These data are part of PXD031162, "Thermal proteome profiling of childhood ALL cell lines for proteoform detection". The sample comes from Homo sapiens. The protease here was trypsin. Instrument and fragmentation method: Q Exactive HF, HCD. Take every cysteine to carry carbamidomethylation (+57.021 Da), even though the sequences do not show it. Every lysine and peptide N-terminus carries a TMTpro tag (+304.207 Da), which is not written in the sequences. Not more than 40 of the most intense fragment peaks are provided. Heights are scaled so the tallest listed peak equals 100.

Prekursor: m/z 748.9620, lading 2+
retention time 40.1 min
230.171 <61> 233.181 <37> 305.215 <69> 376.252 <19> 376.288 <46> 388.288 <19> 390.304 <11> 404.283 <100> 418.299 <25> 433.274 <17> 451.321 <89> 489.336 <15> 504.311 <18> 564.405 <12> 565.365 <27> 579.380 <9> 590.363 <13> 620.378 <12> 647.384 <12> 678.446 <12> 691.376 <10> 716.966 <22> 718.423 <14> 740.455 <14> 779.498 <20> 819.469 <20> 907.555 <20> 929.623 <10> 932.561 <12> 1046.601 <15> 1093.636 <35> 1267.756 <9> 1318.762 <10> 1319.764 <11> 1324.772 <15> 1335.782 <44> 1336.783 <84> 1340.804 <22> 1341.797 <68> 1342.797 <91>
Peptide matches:
1. LAMLNAQK | leaning, 80%
Observed mass: 1495.909 Da
Annotated peaks:
  305.215 whole tag
  390.304 a1+
  418.299 b1+
  451.321 y1+
  489.336 b2+
  579.380 y2+
  620.378 b3+
  1046.601 b7+
Probably co-isolated: IYHTLNK, charge 2, m/z 748.96; its peaks: y2+ 565.365, y3+ 678.446, b3+ 718.423, y4+ 779.498, b4+ 819.469